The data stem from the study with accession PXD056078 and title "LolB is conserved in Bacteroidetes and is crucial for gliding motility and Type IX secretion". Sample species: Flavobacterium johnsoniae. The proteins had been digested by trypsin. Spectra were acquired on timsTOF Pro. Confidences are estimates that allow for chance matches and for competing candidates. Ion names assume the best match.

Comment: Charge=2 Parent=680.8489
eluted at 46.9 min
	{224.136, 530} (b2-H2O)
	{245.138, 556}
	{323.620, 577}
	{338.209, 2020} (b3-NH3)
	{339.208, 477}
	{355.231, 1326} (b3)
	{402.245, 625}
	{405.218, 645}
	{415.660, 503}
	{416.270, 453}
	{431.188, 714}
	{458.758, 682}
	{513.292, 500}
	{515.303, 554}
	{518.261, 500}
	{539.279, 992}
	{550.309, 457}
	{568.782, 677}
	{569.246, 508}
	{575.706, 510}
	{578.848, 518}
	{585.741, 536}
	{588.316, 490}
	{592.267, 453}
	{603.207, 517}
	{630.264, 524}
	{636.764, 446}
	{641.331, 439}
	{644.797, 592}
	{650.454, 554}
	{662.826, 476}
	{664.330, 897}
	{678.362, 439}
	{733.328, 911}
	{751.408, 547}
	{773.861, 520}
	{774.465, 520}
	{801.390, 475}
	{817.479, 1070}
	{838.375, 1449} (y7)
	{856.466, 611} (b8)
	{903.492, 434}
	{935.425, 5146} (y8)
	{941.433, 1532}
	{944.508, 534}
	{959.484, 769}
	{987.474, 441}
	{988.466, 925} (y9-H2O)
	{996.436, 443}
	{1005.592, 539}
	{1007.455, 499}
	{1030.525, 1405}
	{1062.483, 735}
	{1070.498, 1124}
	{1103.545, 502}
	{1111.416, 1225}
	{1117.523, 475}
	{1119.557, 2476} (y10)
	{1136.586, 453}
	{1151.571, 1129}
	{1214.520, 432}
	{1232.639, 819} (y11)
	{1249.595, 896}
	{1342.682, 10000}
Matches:
#1 QLLAPFDAWDGK	0.99
Molecular formula: C64H93N15O18; Calculated monoisotopic mass: 1359.6823 Da; Share of listed intensity explained: 26%; Cleavages seen: 6 of 11; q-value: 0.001; Neutral mass: 1359.683 Da; Cleavage: one end was not made by the enzyme; Order not shown by the fragments: F6-A8, W9-K12